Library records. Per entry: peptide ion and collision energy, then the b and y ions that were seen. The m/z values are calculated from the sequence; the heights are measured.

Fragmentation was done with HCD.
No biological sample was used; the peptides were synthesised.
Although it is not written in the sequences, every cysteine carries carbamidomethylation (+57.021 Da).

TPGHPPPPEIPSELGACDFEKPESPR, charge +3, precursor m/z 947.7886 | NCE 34
[175.1190,999] "y1", [585.2991,861] "y5", [393.1881,681] "b4",
[966.4620,575] "y17 2+", [1392.6212,555] "y12", [1225.0889,531] "y22 2+",
[1128.0361,519] "y20 2+", [713.3940,496] "y6", [1129.0333,457] "b21 2+",
[1177.5597,448] "b22 2+", [1023.5258,428] "b10", [359.2037,369] "y3",
[910.4418,350] "b9", [989.5051,347] "y8", [909.9200,340] "y16 2+",
[1818.8326,324] "y16", [272.1717,271] "y2", [455.7245,258] "b9 2+",
[1176.5625,253] "y21 2+", [1000.4645,248] "b19 2+"

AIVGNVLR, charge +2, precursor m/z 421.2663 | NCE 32
[657.4042,999] "y6", [558.3358,423] "y5", [185.1284,297] "b2",
[175.1190,238] "y1", [501.3144,85] "y4", [288.2030,59] "y2",
[329.2057,40] "y6 2+", [341.2183,30] "b4", [387.2714,19] "y3",
[284.1969,16] "b3", [770.4883,6] "y7"

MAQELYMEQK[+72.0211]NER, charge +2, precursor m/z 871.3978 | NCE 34
[1169.5255,999] "y8", [1006.4622,593] "y7", [1282.6096,393] "y9",
[875.4218,348] "y6", [1411.6522,260] "y10", [331.1435,260] "b3",
[175.1190,246] "y1", [746.3792,219] "y5", [460.1860,151] "b4",
[618.3206,96] "y4", [418.2045,94] "y3", [203.0849,85] "b2",
[304.1616,57] "y2", [1539.7108,49] "y11", [573.2701,40] "b5",
[1610.7479,26] "y12", [736.3334,18] "b6"

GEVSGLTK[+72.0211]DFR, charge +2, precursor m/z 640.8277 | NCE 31
[995.5156,999] "y8", [187.0713,938] "b2", [908.4836,750] "y7",
[738.3781,510] "y5", [175.1190,439] "y1", [322.1874,425] "y2",
[286.1397,273] "b3", [1094.5841,200] "y9", [637.3304,164] "y4",
[851.4622,127] "y6", [373.1718,61] "b4", [498.2614,57] "y8 2+",
[543.2773,54] "b6", [430.1932,29] "b5", [547.7957,25] "y9 2+",
[644.3250,22] "b7", [369.6927,15] "y5 2+"

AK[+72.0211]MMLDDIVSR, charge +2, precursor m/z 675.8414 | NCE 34
[1079.5223,999] "y9", [272.1605,694] "b2", [175.1190,511] "y1",
[948.4819,495] "y8", [704.3574,267] "y6", [817.4414,235] "y7",
[474.3035,199] "y4", [403.2010,175] "b3", [589.3304,153] "y5",
[534.2415,51] "b4", [361.2194,38] "y3"

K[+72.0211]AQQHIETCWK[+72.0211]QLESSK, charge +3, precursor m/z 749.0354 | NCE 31
[777.8721,999] "b11 2+", [450.2195,46] "y4", [272.1605,34] "b2",
[333.1719,31] "b5 2+", [321.1768,31] "y3", [454.2352,30] "b7 2+",
[147.1128,27] "y1", [563.3035,27] "y5", [665.3365,26] "b5",
[691.3621,25] "y6", [234.1448,24] "y2", [528.2776,23] "b4",
[778.4206,15] "b6", [1077.5575,15] "y8", [400.2191,11] "b3",
[841.9014,9] "b12 2+", [346.1847,9] "y6 2+", [446.2427,8] "y7 2+",
[539.2824,8] "y8 2+", [907.4632,4] "b7", [282.1554,4] "y5 2+",
[504.7591,4] "b8 2+", [1008.5109,3] "b8", [389.7140,1] "b6 2+"

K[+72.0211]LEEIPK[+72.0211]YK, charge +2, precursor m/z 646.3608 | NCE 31
[607.3450,999] "y4", [978.5142,566] "y7", [314.2074,396] "b2",
[147.1128,246] "y1", [1091.5983,185] "y8", [572.2926,160] "b4",
[849.4716,131] "y6", [443.2500,119] "b3", [310.1761,89] "y2",
[720.4291,78] "y5", [510.2922,70] "y3", [782.4294,58] "b6",
[546.3028,42] "y8 2+", [425.2395,39] "y6 2+", [491.7764,18] "b7 2+",
[685.3767,17] "b5"

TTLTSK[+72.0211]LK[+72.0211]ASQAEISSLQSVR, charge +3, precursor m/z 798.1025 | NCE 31
[776.4261,999] "y7", [175.1190,617] "y1", [1018.5527,441] "y9",
[274.1874,429] "y2", [889.5101,421] "y8", [689.3940,381] "y6",
[1089.5898,366] "y10", [489.2780,320] "y4", [203.1026,232] "b2",
[361.2194,180] "y3", [602.3621,139] "y5", [1375.7175,93] "y13",
[817.4666,88] "b7", [704.3825,70] "b6", [687.8774,63] "b12 2+",
[417.2344,60] "b4", [445.2587,56] "y8 2+", [1304.6804,53] "y12",
[509.2950,45] "b8 2+", [544.8135,42] "b9 2+", [1088.6198,38] "b9",
[1217.6484,31] "y11", [504.2664,29] "b5", [1017.5826,28] "b8",
[988.5366,26] "y17 2+", [752.3987,24] "b13 2+", [1303.7103,21] "b11",
[1374.7474,20] "b12", [588.3295,18] "b10 2+", [1503.7900,15] "b13",
[1703.9061,15] "b15", [345.2007,14] "y6 2+", [1575.8336,13] "y14",
[1175.6519,11] "b10", [1688.9177,7] "y15", [609.3279,5] "y11 2+"

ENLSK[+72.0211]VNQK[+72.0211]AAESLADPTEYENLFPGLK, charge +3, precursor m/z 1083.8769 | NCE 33
[414.2711,999] "y4", [1407.7155,452] "y12", [561.3395,294] "y5",
[1522.7424,199] "y13", [1593.7795,173] "y14", [244.0928,166] "b2",
[1080.5724,160] "y9", [743.3934,146] "b6", [788.4665,120] "y7",
[357.1768,114] "b3", [1209.6150,112] "y10", [1310.6627,108] "y11",
[147.1128,105] "y1", [917.5091,103] "y8", [985.4949,91] "b8",
[1185.6110,91] "b9", [593.3091,90] "b9 2+", [1256.6481,87] "b10",
[317.2183,82] "y3", [644.3250,74] "b5", [704.3614,73] "y12 2+",
[260.1969,61] "y2", [664.3463,52] "b11 2+", [1327.6852,49] "b11",
[674.4236,47] "y6", [444.2089,35] "b4", [628.8277,30] "b10 2+",
[857.4363,21] "b7"

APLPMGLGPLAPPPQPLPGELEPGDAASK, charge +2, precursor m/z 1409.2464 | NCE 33
[282.1812,999] "b3", [234.1448,699] "y2", [169.0972,627] "b2",
[147.1128,243] "y1"

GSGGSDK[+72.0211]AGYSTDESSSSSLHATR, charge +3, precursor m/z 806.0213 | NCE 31
[842.8741,999] "y16 2+", [878.3926,983] "y17 2+", [1032.5068,729] "y10",
[347.2037,727] "y3", [945.4749,634] "y9", [484.2627,527] "y4",
[276.1666,489] "y2", [858.4428,463] "y8", [732.8317,452] "y14 2+",
[771.4108,444] "y7", [175.1190,432] "y1", [814.3633,361] "y15 2+",
[684.3787,353] "y6", [581.2784,247] "y11 2+", [597.3467,238] "y5",
[1161.5494,227] "y11", [516.7571,226] "y10 2+", [1035.9641,214] "y19 2+",
[689.3157,167] "y13 2+", [661.2787,167] "b7", [978.4507,166] "y18 2+",
[1276.5764,161] "y12", [429.7250,159] "y8 2+", [202.0822,153] "b3",
[1464.6561,153] "y14", [346.1357,137] "b5", [145.0608,130] "b2",
[638.7918,121] "y12 2+", [259.1037,119] "b4", [1136.5016,101] "y22 2+",
[461.1627,89] "b6", [1377.6240,83] "y13", [1255.5073,77] "b13",
[1684.7408,75] "y16", [242.6350,67] "y4 2+", [473.2411,65] "y9 2+",
[1107.9910,61] "y21 2+", [386.2090,57] "y7 2+", [692.7786,56] "b14 2+",
[732.3159,47] "b8", [1121.4725,43] "b23 2+", [1755.7780,42] "y17",
[342.6930,25] "y6 2+", [299.1770,16] "y5 2+", [736.2946,11] "b15 2+",
[1384.5499,11] "b14", [366.6616,10] "b8 2+", [952.4007,7] "b10"

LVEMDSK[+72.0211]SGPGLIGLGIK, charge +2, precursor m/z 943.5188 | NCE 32
[213.1598,999] "b2", [1011.6197,713] "y11", [924.5877,682] "y10",
[1298.7678,645] "y13", [487.3239,479] "y5", [1544.8352,459] "y15",
[342.2024,315] "b3", [649.8876,286] "y13 2+", [588.2698,221] "b5",
[1173.5457,210] "b11", [317.2183,200] "y3", [1413.7948,185] "y14",
[147.1128,175] "y1", [1211.7358,173] "y12", [430.3024,89] "y4",
[962.4500,85] "b8", [867.5662,80] "y9", [510.2393,78] "b9 2+",
[707.4010,56] "y14 2+"